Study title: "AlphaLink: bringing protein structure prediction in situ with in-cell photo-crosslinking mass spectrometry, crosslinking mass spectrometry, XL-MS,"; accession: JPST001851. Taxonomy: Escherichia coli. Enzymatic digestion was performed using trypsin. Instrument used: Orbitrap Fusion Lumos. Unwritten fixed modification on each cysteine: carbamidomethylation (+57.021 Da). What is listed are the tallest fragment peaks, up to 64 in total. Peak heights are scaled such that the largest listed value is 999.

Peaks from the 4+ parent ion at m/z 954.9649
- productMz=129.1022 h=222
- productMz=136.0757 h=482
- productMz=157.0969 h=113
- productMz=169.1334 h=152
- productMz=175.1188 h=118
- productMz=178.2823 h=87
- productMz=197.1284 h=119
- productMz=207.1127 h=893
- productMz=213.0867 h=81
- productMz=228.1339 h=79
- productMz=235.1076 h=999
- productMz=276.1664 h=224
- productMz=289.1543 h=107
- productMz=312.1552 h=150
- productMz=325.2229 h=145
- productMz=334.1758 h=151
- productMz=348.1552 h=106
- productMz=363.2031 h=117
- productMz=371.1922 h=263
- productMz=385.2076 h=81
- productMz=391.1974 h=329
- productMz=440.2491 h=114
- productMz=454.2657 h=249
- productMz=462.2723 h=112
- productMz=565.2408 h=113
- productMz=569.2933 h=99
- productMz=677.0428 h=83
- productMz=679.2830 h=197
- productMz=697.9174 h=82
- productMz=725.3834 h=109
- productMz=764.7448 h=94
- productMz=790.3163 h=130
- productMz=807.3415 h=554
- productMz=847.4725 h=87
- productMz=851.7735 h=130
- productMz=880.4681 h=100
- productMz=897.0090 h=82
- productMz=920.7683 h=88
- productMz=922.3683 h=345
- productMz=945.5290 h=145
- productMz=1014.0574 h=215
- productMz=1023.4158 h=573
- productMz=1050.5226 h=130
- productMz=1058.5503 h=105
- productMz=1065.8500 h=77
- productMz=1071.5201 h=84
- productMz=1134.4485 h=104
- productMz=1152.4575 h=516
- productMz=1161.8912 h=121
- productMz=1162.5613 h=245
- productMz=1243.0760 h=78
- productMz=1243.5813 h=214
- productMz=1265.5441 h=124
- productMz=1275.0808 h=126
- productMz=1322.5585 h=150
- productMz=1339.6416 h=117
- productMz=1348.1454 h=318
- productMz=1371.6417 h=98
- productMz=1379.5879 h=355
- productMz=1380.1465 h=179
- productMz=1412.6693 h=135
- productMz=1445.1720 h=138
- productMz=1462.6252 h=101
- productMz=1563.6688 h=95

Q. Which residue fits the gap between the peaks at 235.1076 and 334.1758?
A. They sit 99.0682 apart, and that matches valine (V) (residue mass 99.0684).

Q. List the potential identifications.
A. AYVGVDPVKEPIPVRPTAHYTM[Oxidation]GGIETDQNCETR
Estimated probability: 99%
Other contenders: nothing close

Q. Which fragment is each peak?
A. 175.1188 is y1, 276.1664 is y2, 565.2408 is y4, 679.2830 is y5, 807.3415 is y6, 922.3683 is y7, 1023.4158 is y8, 1152.4575 is y9, 1265.5441 is y10, 1322.5585 is y11, 1379.5879 is y12, 1275.0808 is y22 2+, 1380.1465 is y24 2+, 1071.5201 is y28 3+, 1161.8912 is y31 3+, 235.1076 is b2, 334.1758 is b3, 391.1974 is b4, 1058.5503 is b10, 945.5290 is b18 2+, 1014.0574 is b19 2+, 790.3163 is y6-NH3, 1134.4485 is y9-H2O, 1462.6252 is y13-CH4SO, 1563.6688 is y14-CH4SO, 1243.0760 is y22-CH4SO 2+, 1348.1454 is y24-CH4SO 2+, 1371.6417 is y24-NH3 2+, 207.1127 is a2, 363.2031 is a4, 129.1022 is internal VG-CO, 157.0969 is internal VG, 169.1334 is internal PV-CO, 197.1284 is internal PV, 213.0867 is internal DP, 228.1339 is internal GGI, 312.1552 is internal VDP, 325.2229 is internal PVK, 371.1922 is internal VGVD, 440.2491 is internal DPVK, 454.2657 is internal PVKE, 136.0757 is imm Y, 1243.5813 is y22-CH4SO 2+ M+1